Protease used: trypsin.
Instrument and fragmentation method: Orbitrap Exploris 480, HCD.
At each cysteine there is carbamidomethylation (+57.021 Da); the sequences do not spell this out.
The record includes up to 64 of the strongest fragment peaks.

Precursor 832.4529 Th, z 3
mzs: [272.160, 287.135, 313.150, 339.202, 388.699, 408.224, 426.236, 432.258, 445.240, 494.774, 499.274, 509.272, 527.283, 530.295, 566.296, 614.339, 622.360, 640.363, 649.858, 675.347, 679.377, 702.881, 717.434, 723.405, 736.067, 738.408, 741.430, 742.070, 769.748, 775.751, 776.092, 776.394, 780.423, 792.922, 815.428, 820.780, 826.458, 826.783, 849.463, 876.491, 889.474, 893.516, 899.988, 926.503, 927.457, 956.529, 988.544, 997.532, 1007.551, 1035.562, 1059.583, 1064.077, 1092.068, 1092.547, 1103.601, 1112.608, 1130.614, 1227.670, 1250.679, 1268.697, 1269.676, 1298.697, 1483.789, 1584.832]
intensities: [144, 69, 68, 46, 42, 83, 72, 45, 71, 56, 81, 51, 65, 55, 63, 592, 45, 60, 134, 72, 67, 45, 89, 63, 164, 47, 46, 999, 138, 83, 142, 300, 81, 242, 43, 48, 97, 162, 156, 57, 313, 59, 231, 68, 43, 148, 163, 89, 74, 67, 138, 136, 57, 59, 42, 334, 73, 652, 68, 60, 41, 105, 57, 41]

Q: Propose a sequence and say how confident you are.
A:
- LGTPGGTLTLTGQAPAAVLTNEKER, probability 99%

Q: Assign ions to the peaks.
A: y22^3 = 742.07; y11 = 1227.67; y11^2 = 614.34; y22^2 = 1112.61; y7 = 889.47; y6 = 776.39; y15^2 = 792.92; y17^2 = 899.99; y8 = 988.54; precursor-NH3^3 = 826.78; y16^2 = 849.46; y18^2 = 956.53; b3 = 272.16; y23^3 iso1 = 776.09; y9 = 1059.58; y21^2 = 1064.08; y12^2 = 649.86; y12 = 1298.70; precursor-H2O^3 = 826.46; y23^3 = 775.75; b5-H2O = 408.22; b9-H2O = 780.42; y10 = 1130.61; y5 = 675.35; b5 = 426.24; y7^2 = 445.24; y2-NH3 = 287.14; internal GTPG = 313.15; b14-H2O = 1250.68; b8-H2O = 679.38; y20^2 = 1035.56; internal PGGTLT = 527.28; b7-H2O = 566.30; b14 = 1268.70; b10-H2O = 893.52; y14 = 1483.79; y8^2 = 494.77; y9^2 = 530.30; internal PAAV = 339.20; y3 = 432.26; y6^2 = 388.70; y22-H2O^2 = 1103.60; y15 = 1584.83